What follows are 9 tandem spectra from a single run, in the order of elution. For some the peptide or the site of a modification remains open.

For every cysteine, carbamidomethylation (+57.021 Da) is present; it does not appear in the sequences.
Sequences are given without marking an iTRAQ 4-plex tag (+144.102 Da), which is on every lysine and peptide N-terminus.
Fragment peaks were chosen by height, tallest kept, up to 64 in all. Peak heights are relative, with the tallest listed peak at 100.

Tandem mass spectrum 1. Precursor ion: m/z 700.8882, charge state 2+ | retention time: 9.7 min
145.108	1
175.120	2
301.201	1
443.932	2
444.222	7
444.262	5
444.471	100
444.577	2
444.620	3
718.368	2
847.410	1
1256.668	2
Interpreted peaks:
| m/z | ion |
|---|---|
| 145.108 | tag ion |
| 175.120 | y1+ |
| 718.368 | y6+ |
| 847.410 | y7+ |
Putative IDs:
* HKEMGQNLR (prob. 90%)
Matched intensity: 5%
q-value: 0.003
Protein: Microtubule-associated tumor suppressor 1 (MTUS1, Q9ULD2)
Residues: 330-338
Species: Homo sapiens
Neutral mass: 1399.762 Da
Stretches of unproven order: H1-K2, M4-L8

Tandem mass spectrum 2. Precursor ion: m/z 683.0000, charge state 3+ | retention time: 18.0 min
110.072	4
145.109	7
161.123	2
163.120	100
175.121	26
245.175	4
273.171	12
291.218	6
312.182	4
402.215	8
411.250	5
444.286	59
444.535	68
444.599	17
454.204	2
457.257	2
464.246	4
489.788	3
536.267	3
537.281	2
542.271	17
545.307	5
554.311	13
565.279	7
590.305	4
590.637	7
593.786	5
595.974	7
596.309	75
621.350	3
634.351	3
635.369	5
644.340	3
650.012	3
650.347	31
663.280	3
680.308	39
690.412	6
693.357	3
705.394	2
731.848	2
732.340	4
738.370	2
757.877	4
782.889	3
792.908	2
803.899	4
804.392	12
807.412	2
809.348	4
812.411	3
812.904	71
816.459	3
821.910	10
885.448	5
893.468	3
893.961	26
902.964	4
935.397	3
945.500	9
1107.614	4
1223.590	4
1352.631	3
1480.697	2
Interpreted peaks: none
Putative IDs: unassigned
Neutral mass: 2045.978 Da

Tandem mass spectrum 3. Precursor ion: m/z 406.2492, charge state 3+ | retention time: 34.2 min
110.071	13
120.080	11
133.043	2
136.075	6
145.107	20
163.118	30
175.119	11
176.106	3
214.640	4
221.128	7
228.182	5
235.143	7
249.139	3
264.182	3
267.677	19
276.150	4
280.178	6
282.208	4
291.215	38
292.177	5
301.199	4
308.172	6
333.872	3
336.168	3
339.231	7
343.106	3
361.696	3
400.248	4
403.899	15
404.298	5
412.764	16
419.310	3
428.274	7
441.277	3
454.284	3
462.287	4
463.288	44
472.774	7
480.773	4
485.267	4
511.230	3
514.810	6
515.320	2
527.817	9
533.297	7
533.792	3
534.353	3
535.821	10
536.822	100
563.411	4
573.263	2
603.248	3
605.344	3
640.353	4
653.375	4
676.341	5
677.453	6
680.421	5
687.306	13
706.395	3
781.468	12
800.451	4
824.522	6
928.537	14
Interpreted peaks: none
Putative IDs: no peptide assigned
Neutral mass: 1215.726 Da

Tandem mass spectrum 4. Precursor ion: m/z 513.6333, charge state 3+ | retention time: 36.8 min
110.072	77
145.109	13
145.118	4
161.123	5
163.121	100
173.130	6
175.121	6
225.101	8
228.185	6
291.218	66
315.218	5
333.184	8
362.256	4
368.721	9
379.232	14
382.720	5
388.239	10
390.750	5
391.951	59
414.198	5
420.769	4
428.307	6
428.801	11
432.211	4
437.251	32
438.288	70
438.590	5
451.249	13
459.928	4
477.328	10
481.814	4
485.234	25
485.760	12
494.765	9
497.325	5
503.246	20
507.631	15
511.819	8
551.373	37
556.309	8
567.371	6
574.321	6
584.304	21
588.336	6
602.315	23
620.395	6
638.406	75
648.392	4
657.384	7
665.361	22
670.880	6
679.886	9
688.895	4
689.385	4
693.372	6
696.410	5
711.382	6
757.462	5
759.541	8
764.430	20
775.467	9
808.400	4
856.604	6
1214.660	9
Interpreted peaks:
| m/z | ion |
|---|---|
| 110.072 | immonium H |
| 145.109 | tag ion |
| 291.218 | y1+ |
| 379.232 | y5-H2O++ |
| 388.239 | y5++ |
| 438.288 | y2+ |
| 451.249 | b6++ |
| 494.765 | y7-NH3++ |
| 507.631 | precursor-H2O+++ |
| 620.395 | y4-H2O+ |
| 638.406 | y4+ |
| 757.462 | y5-H2O+ |
| 775.467 | y5+ |
Putative IDs:
* LYLETHLSFK (prob. 55%)
* LYLETHSLFK (prob. 10%)
* another sequence or form (prob. 35%)
Neutral mass: 1537.878 Da

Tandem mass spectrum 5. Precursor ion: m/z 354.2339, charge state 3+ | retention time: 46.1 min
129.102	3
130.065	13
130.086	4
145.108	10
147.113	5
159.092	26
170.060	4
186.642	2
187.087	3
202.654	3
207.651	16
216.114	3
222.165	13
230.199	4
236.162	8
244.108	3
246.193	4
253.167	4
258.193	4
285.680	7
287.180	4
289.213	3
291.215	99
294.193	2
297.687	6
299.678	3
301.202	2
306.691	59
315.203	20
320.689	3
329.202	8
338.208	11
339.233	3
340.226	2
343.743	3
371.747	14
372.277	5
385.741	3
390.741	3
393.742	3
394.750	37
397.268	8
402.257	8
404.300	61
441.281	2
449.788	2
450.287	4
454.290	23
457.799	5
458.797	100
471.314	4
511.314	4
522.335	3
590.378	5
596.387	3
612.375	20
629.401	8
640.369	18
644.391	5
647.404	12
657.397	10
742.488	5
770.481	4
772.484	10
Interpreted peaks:
| m/z | ion |
|---|---|
| 145.108 | tag ion |
| 202.654 | y2++ |
| 230.199 | a1+ |
| 258.193 | b1+ |
| 287.180 | y4-NH3++ |
| 291.215 | y1+ |
| 315.203 | b2+ |
| 393.742 | y7-NH3++ |
| 402.257 | y7++ |
| 404.300 | y2+ |
| 471.314 | b4+ |
| 590.378 | y4+ |
| 629.401 | a6+ |
| 657.397 | b6+ |
| 742.488 | a7+ |
| 770.481 | b7+ |
Putative IDs:
* LGGVVSIK (prob. 50%)
* another sequence or form (prob. 50%)
Neutral mass: 1059.680 Da

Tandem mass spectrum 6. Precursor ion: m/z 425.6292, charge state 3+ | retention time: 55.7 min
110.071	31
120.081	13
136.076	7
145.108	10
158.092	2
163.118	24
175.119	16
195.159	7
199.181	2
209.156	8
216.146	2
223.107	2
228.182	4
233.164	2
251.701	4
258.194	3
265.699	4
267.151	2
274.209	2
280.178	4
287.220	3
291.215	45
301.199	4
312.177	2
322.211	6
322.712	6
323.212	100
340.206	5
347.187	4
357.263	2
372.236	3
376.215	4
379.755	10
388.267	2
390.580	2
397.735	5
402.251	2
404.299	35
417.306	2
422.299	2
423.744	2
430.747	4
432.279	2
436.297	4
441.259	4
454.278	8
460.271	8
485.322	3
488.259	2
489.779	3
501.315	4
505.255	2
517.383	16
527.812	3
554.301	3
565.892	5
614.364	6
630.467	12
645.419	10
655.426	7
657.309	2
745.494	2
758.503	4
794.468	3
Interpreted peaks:
| m/z | ion |
|---|---|
| 145.108 | tag ion |
| 209.156 | b1++ |
| 265.699 | b2++ |
| 291.215 | y1+ |
| 323.212 | b3++ |
| 379.755 | b4++ |
| 404.299 | y2+ |
| 417.306 | b1+ |
| 436.297 | b5++ |
| 517.383 | y3+ |
| 630.467 | y4+ |
| 645.419 | b3+ |
| 745.494 | y5+ |
| 758.503 | b4+ |
Putative IDs:
* KIDILLK (prob. 85%)
* another sequence or form (prob. 15%)
Matched intensity: 51%
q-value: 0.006
Protein: Ubiquitin-like protein ATG12 (ATG12, O94817)
Residues: 54-60
Species: Homo sapiens
Neutral mass: 1273.866 Da
Stretches of unproven order: none

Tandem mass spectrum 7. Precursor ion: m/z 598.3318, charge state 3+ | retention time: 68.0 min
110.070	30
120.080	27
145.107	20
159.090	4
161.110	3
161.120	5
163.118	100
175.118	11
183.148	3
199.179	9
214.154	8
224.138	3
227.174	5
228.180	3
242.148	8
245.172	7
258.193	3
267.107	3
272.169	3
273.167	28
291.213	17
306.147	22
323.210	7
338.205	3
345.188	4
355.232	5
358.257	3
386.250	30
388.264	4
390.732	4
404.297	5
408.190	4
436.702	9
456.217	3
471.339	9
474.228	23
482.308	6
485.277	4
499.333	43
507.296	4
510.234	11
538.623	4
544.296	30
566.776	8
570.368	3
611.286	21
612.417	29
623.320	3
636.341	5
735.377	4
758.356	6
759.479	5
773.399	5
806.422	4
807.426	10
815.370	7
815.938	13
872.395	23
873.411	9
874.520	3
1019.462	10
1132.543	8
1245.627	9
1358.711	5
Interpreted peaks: none
Putative IDs: unidentified
Neutral mass: 1791.974 Da

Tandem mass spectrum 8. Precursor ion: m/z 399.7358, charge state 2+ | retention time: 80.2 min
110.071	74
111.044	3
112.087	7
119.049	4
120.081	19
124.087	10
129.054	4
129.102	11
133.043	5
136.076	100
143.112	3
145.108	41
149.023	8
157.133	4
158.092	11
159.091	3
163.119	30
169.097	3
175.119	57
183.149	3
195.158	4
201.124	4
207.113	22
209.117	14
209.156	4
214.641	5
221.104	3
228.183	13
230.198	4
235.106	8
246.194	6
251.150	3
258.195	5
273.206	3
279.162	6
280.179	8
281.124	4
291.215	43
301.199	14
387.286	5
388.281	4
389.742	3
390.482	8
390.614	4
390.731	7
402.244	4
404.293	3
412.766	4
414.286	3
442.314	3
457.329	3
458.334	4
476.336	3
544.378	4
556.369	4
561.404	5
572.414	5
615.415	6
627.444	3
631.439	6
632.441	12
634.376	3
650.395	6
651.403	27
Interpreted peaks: none
Putative IDs: not identified
Neutral mass: 797.457 Da

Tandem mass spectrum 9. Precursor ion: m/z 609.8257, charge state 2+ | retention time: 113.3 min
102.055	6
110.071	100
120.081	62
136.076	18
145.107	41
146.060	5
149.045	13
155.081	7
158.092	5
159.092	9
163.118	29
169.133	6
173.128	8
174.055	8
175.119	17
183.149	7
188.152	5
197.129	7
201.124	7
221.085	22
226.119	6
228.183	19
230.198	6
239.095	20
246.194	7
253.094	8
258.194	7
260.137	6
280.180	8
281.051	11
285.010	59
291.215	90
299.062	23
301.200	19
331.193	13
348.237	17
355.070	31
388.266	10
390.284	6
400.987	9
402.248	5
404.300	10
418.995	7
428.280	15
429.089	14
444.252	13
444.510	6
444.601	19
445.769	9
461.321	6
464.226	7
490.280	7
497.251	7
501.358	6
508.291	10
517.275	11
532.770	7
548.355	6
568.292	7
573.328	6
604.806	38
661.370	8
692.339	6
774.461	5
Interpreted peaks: none
Putative IDs: unknown
Neutral mass: 1217.637 Da

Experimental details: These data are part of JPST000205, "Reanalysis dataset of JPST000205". The sample analysed here came from Homo sapiens. Sample conditions: strain: HCT116; material: cells; health: colorectal cancer; itraq mix: metastatic clone (116, 117) vs non-metastatic parent clone (114, 115). Digestion of the proteins employed trypsin. The mass spectrometer was LTQ Orbitrap Velos.